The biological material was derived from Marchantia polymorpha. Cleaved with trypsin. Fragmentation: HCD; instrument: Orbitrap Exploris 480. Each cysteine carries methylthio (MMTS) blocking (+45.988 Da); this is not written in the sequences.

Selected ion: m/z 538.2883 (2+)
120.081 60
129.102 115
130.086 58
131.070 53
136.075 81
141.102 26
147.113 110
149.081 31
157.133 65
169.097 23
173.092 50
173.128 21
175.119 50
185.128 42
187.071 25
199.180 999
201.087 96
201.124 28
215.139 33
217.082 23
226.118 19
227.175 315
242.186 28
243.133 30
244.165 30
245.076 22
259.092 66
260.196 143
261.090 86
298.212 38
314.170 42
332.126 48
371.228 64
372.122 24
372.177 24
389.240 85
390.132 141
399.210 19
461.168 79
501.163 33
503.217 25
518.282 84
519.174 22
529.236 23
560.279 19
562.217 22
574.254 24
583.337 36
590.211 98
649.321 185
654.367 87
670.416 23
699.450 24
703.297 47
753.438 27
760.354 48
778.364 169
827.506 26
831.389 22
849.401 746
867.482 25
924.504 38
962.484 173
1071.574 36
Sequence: LLAEMEELK
ID confidence: 99%
Also possible: nothing close
Modified residues: none
Calculated mass: 1074.5631 Da
Precursor mass error: -1.0 ppm
Protein's organism: Marchantia polymorpha
Observed mass: 1074.562 Da
Residues whose order the peaks leave open: none
Annotation: {"147.113": "y1", "260.196": "y2", "389.240": "y3", "518.282": "y4", "649.321": "y5", "778.364": "y6", "849.401": "y7", "962.484": "y8", "227.175": "b2", "298.212": "b3", "129.102": "y1-H2O", "130.086": "y1-NH3", "242.186": "y2-H2O", "371.228": "y3-H2O", "760.354": "y6-H2O", "831.389": "y7-H2O", "199.180": "a2", "157.133": "int LA-CO", "173.092": "int AE-CO", "185.128": "int LA", "201.087": "int AE", "215.139": "int EL-CO", "243.133": "int EL", "259.092": "int EE", "261.090": "int EM", "314.170": "int LAE", "332.126": "int AEM", "372.122": "int EME-H2O", "372.177": "int EEL", "390.132": "int EME", "461.168": "int AEME", "503.217": "int MEEL", "519.174": "int EMEE"}